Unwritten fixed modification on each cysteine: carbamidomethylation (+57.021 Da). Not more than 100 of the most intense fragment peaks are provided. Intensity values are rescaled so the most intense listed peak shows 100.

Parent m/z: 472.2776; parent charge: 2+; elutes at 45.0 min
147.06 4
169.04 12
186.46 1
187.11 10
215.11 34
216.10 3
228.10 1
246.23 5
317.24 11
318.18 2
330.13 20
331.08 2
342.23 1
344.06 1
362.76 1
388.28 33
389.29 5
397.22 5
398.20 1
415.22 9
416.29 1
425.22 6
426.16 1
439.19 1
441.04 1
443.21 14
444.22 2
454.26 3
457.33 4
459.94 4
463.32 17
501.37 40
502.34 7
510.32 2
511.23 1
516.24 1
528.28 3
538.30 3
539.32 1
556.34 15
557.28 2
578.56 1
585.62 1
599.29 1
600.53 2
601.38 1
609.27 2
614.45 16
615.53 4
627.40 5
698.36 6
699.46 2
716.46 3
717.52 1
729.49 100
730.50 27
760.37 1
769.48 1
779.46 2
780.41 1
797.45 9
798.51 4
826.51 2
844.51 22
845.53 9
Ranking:
1) VDDLLAAVK (confident, 99%)
Modified residues: none | Chemical formula: C42H74N10O14 | Theoretical neutral mass: 942.5386 Da | Protein: S-adenosylmethionine synthase (metK, U1GJ98) | Location: 389-397 | Taxon: Cutibacterium granulosum
Peak labels: 147.06 y1, 246.23 y2, 317.24 y3, 388.28 y4, 501.37 y5, 614.45 y6, 729.49 y7, 844.51 y8, 215.11 b2, 330.13 b3, 443.21 b4, 556.34 b5, 627.40 b6, 698.36 b7, 797.45 b8, 425.22 b4-H2O, 538.30 b5-H2O, 779.46 b8-H2O, 187.11 a2, 415.22 a4, 528.28 a5, 463.32 parent-H2O(2+), 389.29 y4 isotope, 426.16 b4-H2O isotope, 444.22 b4 isotope, 502.34 y5 isotope, 539.32 b5-H2O isotope, 557.28 b5 isotope, 615.53 y6 isotope, 699.46 b7 isotope, 730.50 y7 isotope, 780.41 b8-H2O isotope, 798.51 b8 isotope, 845.53 y8 isotope

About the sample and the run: The origin of the sample is Cutibacterium granulosum DSM 20700. The protein sample was treated with trypsin for digestion. Fragmentation by CID; spectra measured on Orbitrap Fusion Lumos. Fragment masses are of low resolution, good to about 0.5 m/z.